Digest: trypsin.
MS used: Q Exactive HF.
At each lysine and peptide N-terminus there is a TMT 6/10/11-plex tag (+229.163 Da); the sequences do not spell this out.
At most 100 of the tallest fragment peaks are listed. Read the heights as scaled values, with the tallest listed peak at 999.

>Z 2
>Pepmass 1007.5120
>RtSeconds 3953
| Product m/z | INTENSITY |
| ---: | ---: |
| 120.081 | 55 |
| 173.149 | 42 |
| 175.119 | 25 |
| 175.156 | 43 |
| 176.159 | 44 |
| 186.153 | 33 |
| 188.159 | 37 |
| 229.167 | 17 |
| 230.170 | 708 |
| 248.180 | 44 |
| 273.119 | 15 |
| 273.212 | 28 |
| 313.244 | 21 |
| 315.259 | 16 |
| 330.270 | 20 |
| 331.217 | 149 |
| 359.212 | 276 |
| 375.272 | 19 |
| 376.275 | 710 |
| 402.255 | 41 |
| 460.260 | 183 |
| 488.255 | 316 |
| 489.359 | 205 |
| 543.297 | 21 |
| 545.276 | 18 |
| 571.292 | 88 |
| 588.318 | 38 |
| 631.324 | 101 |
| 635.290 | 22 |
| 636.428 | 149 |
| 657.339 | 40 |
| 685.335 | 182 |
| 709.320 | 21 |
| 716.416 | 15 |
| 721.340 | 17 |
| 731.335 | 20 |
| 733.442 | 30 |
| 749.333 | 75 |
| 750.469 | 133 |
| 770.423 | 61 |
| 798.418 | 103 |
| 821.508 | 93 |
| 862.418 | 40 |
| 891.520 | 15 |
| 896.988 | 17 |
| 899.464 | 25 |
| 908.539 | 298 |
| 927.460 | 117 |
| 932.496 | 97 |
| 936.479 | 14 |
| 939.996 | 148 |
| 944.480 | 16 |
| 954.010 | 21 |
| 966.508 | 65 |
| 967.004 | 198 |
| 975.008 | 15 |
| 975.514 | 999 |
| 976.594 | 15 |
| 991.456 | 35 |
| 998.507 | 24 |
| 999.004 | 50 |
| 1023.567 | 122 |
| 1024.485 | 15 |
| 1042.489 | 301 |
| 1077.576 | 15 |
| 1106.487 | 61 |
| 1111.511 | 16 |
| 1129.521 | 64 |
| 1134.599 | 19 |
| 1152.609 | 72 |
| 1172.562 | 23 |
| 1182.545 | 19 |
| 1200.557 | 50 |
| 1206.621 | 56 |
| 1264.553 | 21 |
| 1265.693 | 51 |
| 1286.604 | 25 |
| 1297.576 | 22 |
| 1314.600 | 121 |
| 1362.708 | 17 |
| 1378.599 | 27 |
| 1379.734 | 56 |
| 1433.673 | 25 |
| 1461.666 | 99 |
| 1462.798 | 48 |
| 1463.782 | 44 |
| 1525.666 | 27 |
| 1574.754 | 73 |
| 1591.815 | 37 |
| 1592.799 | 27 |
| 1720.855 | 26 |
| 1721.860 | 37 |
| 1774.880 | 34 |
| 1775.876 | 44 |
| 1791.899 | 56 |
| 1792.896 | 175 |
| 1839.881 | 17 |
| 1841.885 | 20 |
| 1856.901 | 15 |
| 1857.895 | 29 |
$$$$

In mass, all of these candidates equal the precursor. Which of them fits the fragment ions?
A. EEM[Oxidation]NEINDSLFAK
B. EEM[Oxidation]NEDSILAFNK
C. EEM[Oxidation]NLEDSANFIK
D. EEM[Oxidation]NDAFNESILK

C, namely EEM[Oxidation]NLEDSANFIK. The counts of b and y ions that match are 9 for A, 8 for B, 20 for C and 9 for D.

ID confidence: near certain, 99%
Fragment annotation: 120.081 F immonium, 230.170 tag ion, 273.119 int SAN, 331.217 a1+, 359.212 b1+, 376.275 y1+, 460.260 a2+, 488.255 b2+, 489.359 y2+, 571.292 b3-CH4SO+, 635.290 b3+, 636.428 y3+, 685.335 b4-CH4SO+, 721.340 a4+, 733.442 y4-NH3+, 749.333 b4+, 750.469 y4+, 798.418 b5-CH4SO+, 821.508 y5+, 862.418 b5+, 891.520 y6-NH3+, 908.539 y6+, 927.460 b6-CH4SO+, 975.514 precursor-CH4SO++, 991.456 b6+, 998.507 precursor-H2O++, 999.004 precursor-NH3++, 1023.567 y7+, 1042.489 b7-CH4SO+, 1106.487 b7+, 1129.521 b8-CH4SO+, 1134.599 y8-H2O+, 1152.609 y8+, 1200.557 b9-CH4SO+, 1264.553 b9+, 1265.693 y9+, 1314.600 b10-CH4SO+, 1362.708 y10-NH3+, 1378.599 b10+, 1379.734 y10+, 1461.666 b11-CH4SO+, 1525.666 b11+, 1574.754 b12-CH4SO+, 1591.815 y12-CH4SO+